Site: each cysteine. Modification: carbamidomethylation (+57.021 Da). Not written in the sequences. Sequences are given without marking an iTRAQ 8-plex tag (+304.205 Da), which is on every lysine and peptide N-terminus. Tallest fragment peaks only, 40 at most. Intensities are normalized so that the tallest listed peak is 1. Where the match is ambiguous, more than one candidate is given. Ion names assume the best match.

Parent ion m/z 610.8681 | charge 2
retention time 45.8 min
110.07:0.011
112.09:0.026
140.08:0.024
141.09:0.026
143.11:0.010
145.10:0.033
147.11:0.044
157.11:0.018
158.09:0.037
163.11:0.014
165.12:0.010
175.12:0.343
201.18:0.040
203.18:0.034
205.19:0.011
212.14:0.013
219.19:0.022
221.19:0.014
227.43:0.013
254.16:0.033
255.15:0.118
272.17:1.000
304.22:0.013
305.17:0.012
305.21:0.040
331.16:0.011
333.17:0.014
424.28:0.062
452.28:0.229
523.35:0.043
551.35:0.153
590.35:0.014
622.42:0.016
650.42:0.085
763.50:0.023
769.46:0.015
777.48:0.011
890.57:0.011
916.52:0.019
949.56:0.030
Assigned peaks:
112.09 → immonium R-NH3
157.11 → y1-H2O
158.09 → y1-NH3
175.12 → y1
254.16 → y2-H2O
255.15 → y2-NH3
272.17 → y2
424.28 → a1
452.28 → b1
523.35 → a2
551.35 → b2
622.42 → a3
650.42 → b3
763.50 → b4
769.46 → y7
949.56 → b6
Proposed sequence: FVVLADPR
How sure: near certain, 99%
PTMs: only the fixed ones; Formula: C50[13C]7H93N14[15N]O14; Calculated monoisotopic mass: 1219.7232 Da; Intensity explained: 83%; Cleavages seen: 6 of 7; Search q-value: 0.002; Species: Capra hircus; Precursor neutral mass: 1219.722 Da; Order not shown by the fragments: A5-D6

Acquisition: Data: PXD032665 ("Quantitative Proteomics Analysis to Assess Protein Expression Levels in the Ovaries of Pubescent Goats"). Sampled organism(s): Capra hircus. Experimental condition: strain: Anhui white goat; material: ovary; itraq mix: prepubertal and pubertal ovaries. Protein cleavage by trypsin. Source instrument: Q Exactive HF.